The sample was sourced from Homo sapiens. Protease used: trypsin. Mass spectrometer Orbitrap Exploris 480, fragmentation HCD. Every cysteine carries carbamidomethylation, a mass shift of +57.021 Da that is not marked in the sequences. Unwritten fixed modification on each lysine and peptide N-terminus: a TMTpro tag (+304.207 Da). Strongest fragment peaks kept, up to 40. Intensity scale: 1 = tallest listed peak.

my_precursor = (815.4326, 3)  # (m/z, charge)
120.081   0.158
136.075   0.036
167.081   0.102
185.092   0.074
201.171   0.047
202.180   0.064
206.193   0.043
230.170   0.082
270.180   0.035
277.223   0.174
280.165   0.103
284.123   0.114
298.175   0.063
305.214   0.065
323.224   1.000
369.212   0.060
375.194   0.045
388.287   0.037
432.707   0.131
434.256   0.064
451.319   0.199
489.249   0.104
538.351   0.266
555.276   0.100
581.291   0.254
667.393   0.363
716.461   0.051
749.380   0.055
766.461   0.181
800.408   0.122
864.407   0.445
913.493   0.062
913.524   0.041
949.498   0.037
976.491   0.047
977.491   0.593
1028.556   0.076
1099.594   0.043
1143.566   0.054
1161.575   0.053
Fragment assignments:
  451.319 y1
  538.351 y2
  667.393 y3
  766.461 y4
  913.524 y5
  1028.556 y6
  1099.594 y7
  434.256 b1
  581.291 b2
  749.380 b4
  864.407 b5
  977.491 b6
  1161.575 b8
  800.408 b5-CH4SO
  913.493 b6-CH4SO
  1143.566 b8-H2O
  949.498 a6
  167.081 int(PS-H2O)
  185.092 int(PS)
  280.165 int(LPS-H2O)
  284.123 int(PAD)
  298.175 int(LPS)
  369.212 int(PSLA)
  555.276 int(PSLAAD)
  120.081 imm F
  305.214 cleaved tag
Top candidate: EM[+15.9949]PADLPSLAADFVESK
Conf.: probable, 95%
Also possible: EMP[+15.9949]ADLPSLAADFVESK (outside chance, 5%)
Formula: C96[13C]14H176N20[15N]4O35S
Precursor error: -1.7 ppm
Bond coverage: 13 of 16
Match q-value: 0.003
From protein: Albumin (ALB, P02768)
Residues: 321-337
Taxon: Homo sapiens
Measured neutral mass: 2443.276 Da
Cleavage: one end was not made by the enzyme
Stretches of unproven order: P3-A4, P7-S8, L9-A10